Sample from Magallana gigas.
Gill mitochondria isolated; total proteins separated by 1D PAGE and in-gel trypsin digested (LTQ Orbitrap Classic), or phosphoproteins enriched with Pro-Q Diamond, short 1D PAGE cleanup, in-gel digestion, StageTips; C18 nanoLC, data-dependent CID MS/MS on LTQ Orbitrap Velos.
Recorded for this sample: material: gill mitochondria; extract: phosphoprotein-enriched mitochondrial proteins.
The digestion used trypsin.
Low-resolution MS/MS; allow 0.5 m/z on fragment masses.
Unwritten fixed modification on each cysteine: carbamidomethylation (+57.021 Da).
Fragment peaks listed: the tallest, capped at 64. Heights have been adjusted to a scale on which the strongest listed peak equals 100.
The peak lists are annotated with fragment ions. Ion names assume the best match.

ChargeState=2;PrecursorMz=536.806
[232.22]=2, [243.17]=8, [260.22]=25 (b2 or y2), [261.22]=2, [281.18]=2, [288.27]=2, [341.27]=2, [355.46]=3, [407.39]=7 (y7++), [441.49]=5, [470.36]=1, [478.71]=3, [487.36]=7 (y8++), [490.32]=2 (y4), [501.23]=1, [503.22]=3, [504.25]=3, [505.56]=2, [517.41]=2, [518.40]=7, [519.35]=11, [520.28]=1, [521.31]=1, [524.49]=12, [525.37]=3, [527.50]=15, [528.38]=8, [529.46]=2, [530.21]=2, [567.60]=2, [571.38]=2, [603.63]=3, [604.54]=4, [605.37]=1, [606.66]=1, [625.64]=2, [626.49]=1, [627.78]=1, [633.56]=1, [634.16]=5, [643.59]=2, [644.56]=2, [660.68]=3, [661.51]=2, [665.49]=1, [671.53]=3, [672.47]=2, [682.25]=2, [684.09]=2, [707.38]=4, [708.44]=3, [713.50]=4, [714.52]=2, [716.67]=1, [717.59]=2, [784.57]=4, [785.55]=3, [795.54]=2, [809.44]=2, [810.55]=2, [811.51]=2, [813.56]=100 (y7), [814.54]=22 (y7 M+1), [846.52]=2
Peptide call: VCPIITELK
Estimated confidence: 99%
Elemental formula: C48H85N11O14S
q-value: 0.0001
Residues the ladder does not order: P3-I5, T6-K9